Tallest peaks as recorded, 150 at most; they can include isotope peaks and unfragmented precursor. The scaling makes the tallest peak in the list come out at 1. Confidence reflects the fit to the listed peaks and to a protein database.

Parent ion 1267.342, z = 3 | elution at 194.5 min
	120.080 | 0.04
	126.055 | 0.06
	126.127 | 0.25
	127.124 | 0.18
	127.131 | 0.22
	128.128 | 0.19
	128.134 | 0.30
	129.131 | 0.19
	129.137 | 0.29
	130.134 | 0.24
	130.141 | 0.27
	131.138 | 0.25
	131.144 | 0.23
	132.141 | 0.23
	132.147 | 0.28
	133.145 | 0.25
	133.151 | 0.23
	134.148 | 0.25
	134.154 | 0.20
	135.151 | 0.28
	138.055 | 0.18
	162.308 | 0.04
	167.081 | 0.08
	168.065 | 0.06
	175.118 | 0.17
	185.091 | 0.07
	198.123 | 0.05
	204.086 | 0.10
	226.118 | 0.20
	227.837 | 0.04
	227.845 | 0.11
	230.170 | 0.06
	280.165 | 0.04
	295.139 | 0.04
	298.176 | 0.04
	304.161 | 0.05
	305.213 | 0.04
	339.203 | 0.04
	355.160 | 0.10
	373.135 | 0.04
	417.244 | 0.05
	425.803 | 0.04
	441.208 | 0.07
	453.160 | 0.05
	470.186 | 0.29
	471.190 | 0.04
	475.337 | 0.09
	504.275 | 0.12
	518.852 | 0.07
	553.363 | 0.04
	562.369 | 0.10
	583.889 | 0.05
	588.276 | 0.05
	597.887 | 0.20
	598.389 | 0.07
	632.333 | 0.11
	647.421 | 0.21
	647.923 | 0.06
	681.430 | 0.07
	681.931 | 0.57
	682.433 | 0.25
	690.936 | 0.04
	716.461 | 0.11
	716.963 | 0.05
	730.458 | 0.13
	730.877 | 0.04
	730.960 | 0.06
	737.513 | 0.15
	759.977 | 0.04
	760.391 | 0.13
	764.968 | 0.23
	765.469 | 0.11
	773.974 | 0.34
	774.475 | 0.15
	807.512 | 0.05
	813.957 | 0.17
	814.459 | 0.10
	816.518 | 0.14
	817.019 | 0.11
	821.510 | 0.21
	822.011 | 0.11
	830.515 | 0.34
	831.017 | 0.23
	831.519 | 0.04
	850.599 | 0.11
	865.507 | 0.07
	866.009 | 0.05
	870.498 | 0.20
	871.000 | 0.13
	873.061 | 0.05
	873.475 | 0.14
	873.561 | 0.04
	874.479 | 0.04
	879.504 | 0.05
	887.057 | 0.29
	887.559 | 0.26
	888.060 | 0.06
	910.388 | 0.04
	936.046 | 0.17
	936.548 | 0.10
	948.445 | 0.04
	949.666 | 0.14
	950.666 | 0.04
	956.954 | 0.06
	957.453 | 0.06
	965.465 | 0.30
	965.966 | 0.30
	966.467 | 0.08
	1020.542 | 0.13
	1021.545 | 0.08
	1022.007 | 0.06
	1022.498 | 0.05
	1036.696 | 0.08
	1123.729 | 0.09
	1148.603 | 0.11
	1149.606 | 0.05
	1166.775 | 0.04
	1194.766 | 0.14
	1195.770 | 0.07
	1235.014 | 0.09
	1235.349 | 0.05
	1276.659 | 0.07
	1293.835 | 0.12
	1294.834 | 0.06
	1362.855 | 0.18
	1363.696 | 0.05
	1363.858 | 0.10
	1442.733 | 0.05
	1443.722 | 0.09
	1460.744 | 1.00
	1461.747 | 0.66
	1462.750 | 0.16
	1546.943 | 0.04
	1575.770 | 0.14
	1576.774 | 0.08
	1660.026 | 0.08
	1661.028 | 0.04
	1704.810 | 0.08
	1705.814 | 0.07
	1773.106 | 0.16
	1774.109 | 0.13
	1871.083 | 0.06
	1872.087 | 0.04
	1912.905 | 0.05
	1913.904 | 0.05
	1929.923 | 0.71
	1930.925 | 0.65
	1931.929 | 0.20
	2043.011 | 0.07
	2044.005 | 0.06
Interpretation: [TMTpro]-K[TMTpro]LVSSAVS[Phospho]PSIIPQEDPSQQFLQQSLER (98%)
Bond coverage: 23 of 27
Fragment annotation:
- 1460.744: y12
- 1929.923: y16
- 1461.747: y12 iso1
- 1930.925: y16 iso1
- 681.931: b8-H3PO4 2+
- 773.974: b10-H3PO4 2+
- 830.515: b11-H3PO4 2+
- 965.465: y16 2+
- 128.134: reporter
- 965.966: y16 2+ iso1
- 470.186: internal PQED
- 129.137: reporter
- 887.057: b12-H3PO4 2+
- 132.147: reporter
- 135.151: reporter
- 130.141: reporter
- 887.559: b12-H3PO4 2+ iso1
- 682.433: b8-H3PO4 2+ iso1
- 134.148: reporter
- 126.127: reporter
- 133.145: reporter
- 131.138: reporter
- 130.134: reporter
- 133.151: reporter
- 131.144: reporter
- 132.141: reporter
- 831.017: b11-H3PO4 2+ iso1
- 127.131: reporter
- 647.421: b7 2+
- 1931.929: y16 iso2
- 597.887: b6 2+
- 226.118: internal PQ
- 870.498: b11-H2O 2+
- 134.154: reporter
- 129.131: reporter
- 128.128: reporter
- 1362.855: b8-H3PO4
- 127.124: reporter
- 936.046: b12 2+
- 813.957: b10-H2O 2+
- 175.118: y1
- 1462.750: y12 iso2
- 1773.106: b12-H3PO4
- 737.513: b1
- 774.475: b10-H3PO4 2+ iso1
- 949.666: b3
- 1575.770: y13
- 1194.766: b6
- 873.475: y7
- 730.458: b9-H3PO4 2+
- 871.000: b11-H2O 2+ iso1
- 1774.109: b12-H3PO4 iso1
- 1020.542: y8
- 760.391: y6
- 504.275: y4
- 1293.835: b7
- 850.599: b2
- 632.333: y5
- 1148.603: y9
- 355.160: internal PQE
- 936.548: b12 2+ iso1
- 562.369: b5 2+
- 1363.858: b8-H3PO4 iso1
- 814.459: b10-H2O 2+ iso1
- 475.337: b3 2+
- 1123.729: b5
- 1443.722: y12-NH3
- 1021.545: y8 iso1
- 1704.810: y14
- 167.081: internal PS-H2O
- 1036.696: b4
- 1576.774: y13 iso1
- 1660.026: b11-H3PO4
- 966.467: y16 2+ iso2
- 1705.814: y14 iso1
- 598.389: b6 2+ iso1
- 441.208: internal PSQQ
- 185.091: internal PS
- 2043.011: y17
- 518.852: b4 2+
- 1195.770: b6 iso1
- 1276.659: y10
- 2044.005: y17 iso1
- 647.923: b7 2+ iso1
- 957.453: y16-NH3 2+ iso1
- 888.060: b12-H3PO4 2+ iso2
- 956.954: y16-NH3 2+
- 1294.834: b7 iso1
- 1022.007: y17 2+
- 1871.083: b12
- 730.960: b9-H3PO4 2+ iso1
- 1442.733: y12-H2O
- 1912.905: y16-NH3
- 1363.696: y11
- 879.504: b11 2+
- 198.123: internal PQ-CO
- 304.161: y2
- 588.276: internal PSQQF
- 1149.606: y9 iso1
- 1913.904: y16-NH3 iso1
- 417.244: y3
- 425.803: b2 2+
- 471.190: internal PQED iso1
- 305.213: intact tag
- 874.479: y7 iso1
- 950.666: b3 iso1
- 553.363: b5-H2O 2+
- 730.877: y12 2+
- 1872.087: b12 iso1
- 373.135: internal QED
- 280.165: internal PSI-H2O
- 1546.943: b10-H3PO4
- 298.176: internal PSI
- 1166.775: a6
- 339.203: internal IPQ
- 1661.028: b11-H3PO4 iso1
- 831.519: b11-H3PO4 2+ iso2
- 120.080: immonium F

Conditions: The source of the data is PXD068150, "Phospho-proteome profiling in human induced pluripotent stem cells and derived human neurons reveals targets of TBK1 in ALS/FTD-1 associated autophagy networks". Biological source: Homo sapiens. Recorded for this sample: method: TMTpro 18-plex, Orbitrap HCD MS2. The digestion used trypsin. Fragmentation technique: HCD.